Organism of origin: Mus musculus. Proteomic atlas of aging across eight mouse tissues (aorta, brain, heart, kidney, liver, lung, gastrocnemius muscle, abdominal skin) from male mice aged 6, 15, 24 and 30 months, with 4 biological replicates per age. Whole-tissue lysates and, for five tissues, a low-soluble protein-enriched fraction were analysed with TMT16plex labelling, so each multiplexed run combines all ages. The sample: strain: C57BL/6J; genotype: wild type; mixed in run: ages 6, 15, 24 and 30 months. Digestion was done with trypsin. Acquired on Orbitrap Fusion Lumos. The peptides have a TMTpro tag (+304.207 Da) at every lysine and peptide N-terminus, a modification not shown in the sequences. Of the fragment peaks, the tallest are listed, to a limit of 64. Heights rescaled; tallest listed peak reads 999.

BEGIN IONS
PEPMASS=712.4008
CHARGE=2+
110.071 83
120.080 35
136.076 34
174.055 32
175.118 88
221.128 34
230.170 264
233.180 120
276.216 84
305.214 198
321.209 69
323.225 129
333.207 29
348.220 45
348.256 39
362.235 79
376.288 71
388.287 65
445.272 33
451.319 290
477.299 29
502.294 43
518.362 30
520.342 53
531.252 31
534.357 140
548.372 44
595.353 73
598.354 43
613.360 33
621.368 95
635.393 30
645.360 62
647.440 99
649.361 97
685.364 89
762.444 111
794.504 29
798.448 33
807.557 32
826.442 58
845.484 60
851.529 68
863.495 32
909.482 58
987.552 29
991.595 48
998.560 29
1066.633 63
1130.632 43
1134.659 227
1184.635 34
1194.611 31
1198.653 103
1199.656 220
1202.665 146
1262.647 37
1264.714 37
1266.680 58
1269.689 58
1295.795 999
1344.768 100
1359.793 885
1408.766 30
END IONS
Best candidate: GM[+15.9949]GFLM[+15.9949]K
Probability correct: 90%
Monoisotopic mass: 1422.7860 Da
Mass error: +0.7 ppm
Cleavages seen: 3 of 6
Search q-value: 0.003
Fragment annotation: 451.319 y1, 305.214 tag ion, 534.357 y2-CH4SO, 762.444 b5-CH4SO, 647.440 y3-CH4SO, 649.361 b4-CH4SO, 362.235 b1, 851.529 y5-CH4SO, 909.482 b6-CH4SO, 826.442 b5, 502.294 b3-CH4SO, 598.354 y2, 120.080 immonium F, 445.272 b2-CH4SO, 798.448 a5, 794.504 y4-CH4SO, 998.560 y6-CH4SO